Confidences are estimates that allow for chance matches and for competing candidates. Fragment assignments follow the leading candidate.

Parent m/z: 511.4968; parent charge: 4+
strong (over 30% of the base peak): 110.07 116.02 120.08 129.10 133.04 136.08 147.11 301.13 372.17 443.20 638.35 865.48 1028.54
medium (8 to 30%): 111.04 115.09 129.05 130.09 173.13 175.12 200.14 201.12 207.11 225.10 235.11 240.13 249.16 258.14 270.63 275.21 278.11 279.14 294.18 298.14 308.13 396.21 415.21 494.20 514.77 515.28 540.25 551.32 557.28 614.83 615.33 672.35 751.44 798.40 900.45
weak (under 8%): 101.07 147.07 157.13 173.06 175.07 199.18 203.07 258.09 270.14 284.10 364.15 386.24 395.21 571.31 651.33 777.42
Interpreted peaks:
| m/z | ion |
|---|---|
| 110.07 | immonium H |
| 120.08 | immonium F |
| 129.10 | y1-H2O |
| 130.09 | y1-NH3 |
| 133.04 | immonium C(cam) |
| 136.08 | immonium Y |
| 147.11 | y1 |
| 173.13 | internal SI-CO |
| 175.07 | internal N(+0.98)S-CO |
| 201.12 | internal SI |
| 203.07 | internal N(+0.98)S |
| 207.11 | internal SF-CO |
| 235.11 | internal SF |
| 240.13 | internal AAP |
| 258.09 | internal PC(+57.02) |
| 258.14 | internal EK |
| 270.63 | b5++ |
| 275.21 | y2 |
| 278.11 | internal YN |
| 301.13 | b2 |
| 364.15 | internal SFE |
| 372.17 | b3 |
| 386.24 | y3-H2O |
| 415.21 | a4 |
| 443.20 | b4 |
| 514.77 | y8++ |
| 540.25 | b5 |
| 551.32 | y4 |
| 614.83 | y10++ |
| 615.33 | y10++ M+1 |
| 638.35 | y5 |
| 672.35 | y11++ |
| 751.44 | y6 |
| 865.48 | y7 |
| 1028.54 | y8 |
Best candidate: YHAAPC(+57.02)N(+0.98)SIYNISFEKK
Match confidence: confident, 99%
Modifications: carbamidomethylation on C6 and deamidation on N7 | Molecular formula: C92H135N23O28S | Theoretical neutral mass: 2041.9568 Da | Explained intensity: 69% | Bond coverage: 13 of 16 | Source protein: Zona pellucida-binding protein 1 (ZPBP, Q9BS86) | Position in protein: 177-193 | Organism: Homo sapiens | Precursor neutral mass: 2041.958 Da

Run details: The sample was obtained from Homo sapiens. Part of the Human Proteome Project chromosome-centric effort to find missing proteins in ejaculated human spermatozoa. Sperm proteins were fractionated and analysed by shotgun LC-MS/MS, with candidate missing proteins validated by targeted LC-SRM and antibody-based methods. Conditions of this sample: material: ejaculated spermatozoa. Proteolysis was carried out with trypsin. Ions fragmented via HCD.